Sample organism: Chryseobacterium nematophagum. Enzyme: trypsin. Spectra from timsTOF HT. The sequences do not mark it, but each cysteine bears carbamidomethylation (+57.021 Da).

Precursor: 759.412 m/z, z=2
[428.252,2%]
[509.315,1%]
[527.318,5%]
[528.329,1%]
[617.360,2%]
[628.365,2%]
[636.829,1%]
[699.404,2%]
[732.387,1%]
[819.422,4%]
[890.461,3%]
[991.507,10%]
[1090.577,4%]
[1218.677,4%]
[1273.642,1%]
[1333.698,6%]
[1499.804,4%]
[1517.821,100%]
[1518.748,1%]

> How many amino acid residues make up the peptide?
15 residues.

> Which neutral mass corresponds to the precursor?
In daltons, 1516.809, from (m/z − 1.00728) × 2.

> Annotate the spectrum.
617.360: y(6)
732.387: y(7)
819.422: y(8)
890.461: y(9)
991.507: y(10)
1090.577: y(11)
1218.677: y(12)
1333.698: y(13)
428.252: b(4)
527.318: b(5)
628.365: b(6)
699.404: b(7)
636.829: b(13)(2+)
509.315: b(5)-H2O
1517.821: parent

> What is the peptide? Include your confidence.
{"AIDKVTASDVSNAVK": "confident, 99%"}

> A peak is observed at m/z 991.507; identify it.
Ion y(10) is the peak at m/z 991.507: the last 10 residues (TASDVSNAVK), charge 1+.